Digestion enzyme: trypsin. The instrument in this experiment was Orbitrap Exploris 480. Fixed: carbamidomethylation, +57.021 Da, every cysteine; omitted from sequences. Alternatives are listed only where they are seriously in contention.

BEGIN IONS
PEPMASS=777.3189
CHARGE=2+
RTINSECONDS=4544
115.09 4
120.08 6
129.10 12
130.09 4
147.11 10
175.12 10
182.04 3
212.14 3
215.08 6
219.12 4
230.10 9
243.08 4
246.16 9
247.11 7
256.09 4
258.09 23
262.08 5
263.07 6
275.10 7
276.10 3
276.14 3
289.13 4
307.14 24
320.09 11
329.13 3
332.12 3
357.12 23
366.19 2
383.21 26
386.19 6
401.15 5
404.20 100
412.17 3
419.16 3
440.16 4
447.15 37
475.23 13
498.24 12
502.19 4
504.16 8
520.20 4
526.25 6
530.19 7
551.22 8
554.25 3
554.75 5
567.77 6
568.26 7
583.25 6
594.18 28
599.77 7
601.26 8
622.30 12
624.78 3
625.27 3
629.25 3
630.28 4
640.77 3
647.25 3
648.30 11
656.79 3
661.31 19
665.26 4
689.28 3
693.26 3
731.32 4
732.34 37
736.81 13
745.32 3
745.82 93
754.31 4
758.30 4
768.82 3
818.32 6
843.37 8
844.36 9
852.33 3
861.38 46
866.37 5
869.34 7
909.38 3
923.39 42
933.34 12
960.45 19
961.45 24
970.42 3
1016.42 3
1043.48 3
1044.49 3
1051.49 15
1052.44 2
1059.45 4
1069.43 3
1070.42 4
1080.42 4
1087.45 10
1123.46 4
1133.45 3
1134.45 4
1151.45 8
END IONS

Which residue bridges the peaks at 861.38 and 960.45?
The residue matching the gap of 99.07 is valine (V), residue mass 99.07.

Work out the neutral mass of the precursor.
With 1.00728 as the proton mass, (m/z − 1.00728) × 2 = 1552.623 Da.

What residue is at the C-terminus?
Residue: arginine (R).

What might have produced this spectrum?
(-17.03)-QYGDM(+15.99)VEAYDHAR
Chance of being right: 99%

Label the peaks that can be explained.
* 861.38 = y7
* 732.34 = y6
* 447.15 = b4
* 594.18 = b5
* 383.21 = y3
* 960.45 = y8
* 661.31 = y5
* 498.24 = y4
* 320.09 = int(GDM(+15.99))
* 175.12 = y1
* 844.36 = y7-NH3
* 246.16 = y2
* 843.37 = y7-H2O
* 247.11 = a2
* 530.19 = b5-CH4SO
* 275.10 = b2
* 758.30 = b7-CH4SO
* 665.26 = a6
* 693.26 = b6
* 554.25 = y9²⁺
* 419.16 = a4
* 745.32 = precursor-CH4SO²⁺
* 332.12 = b3
* 1043.48 = y9-CH4SO
* 366.19 = y3-NH3

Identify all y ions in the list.
y1, y2, y3, y4, y5, y6, y7, y8 and y9.